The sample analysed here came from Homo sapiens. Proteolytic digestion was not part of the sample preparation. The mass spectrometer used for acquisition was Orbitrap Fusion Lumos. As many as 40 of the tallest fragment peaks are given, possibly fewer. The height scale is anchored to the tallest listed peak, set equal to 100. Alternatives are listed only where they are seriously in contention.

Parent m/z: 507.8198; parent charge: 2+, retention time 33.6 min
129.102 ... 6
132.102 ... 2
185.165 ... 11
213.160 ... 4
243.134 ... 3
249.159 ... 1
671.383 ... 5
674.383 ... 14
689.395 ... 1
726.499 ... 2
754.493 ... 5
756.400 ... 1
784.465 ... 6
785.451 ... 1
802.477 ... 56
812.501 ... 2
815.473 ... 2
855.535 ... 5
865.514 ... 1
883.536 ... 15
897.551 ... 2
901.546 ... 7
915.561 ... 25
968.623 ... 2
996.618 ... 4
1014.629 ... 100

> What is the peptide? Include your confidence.
VLKSRGIEL
Confidence in the match: near certain

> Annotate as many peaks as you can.
* 132.102 = y(1)
* 185.165 = a(2)
* 213.160 = b(2)
* 243.134 = y(2)-H2O
* 674.383 = y(6)
* 726.499 = a(7)
* 754.493 = b(7)
* 784.465 = y(7)-H2O
* 785.451 = y(7)-NH3
* 802.477 = y(7)
* 855.535 = a(8)
* 883.536 = b(8)
* 897.551 = y(8)-H2O
* 915.561 = y(8)
* 1014.629 = precursor

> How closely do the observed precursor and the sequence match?
Theoretical m/z 507.8189; mass error +1.7 ppm.